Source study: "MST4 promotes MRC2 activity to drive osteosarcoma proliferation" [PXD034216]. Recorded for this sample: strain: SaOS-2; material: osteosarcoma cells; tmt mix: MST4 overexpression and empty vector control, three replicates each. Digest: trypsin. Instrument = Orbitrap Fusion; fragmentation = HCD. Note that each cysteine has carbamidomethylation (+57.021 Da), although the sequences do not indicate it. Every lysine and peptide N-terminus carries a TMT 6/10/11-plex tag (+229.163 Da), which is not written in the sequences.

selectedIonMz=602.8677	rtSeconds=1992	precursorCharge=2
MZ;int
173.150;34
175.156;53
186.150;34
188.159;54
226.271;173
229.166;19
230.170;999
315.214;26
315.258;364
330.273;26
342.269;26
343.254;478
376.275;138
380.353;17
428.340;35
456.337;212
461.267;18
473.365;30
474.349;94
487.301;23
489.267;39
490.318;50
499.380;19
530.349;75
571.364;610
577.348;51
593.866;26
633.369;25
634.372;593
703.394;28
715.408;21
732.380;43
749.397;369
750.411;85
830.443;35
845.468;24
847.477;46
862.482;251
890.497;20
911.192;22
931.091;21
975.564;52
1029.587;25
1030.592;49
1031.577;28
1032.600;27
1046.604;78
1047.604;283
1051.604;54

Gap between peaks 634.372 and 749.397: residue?
Delta = 115.025; match: aspartate (D) (residue mass 115.027).

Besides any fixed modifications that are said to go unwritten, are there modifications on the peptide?
Modifications to report: none.

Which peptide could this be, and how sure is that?
  ILDSGNK: 95%

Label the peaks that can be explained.
tag ion 230.170 | a(1) 315.258 | b(1) 343.254 | y(1) 376.275 | a(2) 428.340 | b(2) 456.337 | y(2) 490.318 | b(3) 571.364 | parent-H2O++ 593.866 | y(4) 634.372 | y(5) 749.397 | y(6) 862.482

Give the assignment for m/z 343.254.
Peak at m/z 343.254, assigned b(1): the first residue (I), charge 1+.

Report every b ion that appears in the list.
b1, b2 and b3.

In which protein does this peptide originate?
C-X-C motif chemokine 6 (CXCL6, P80162), residues 106 to 112.

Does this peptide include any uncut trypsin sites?
Count: 0.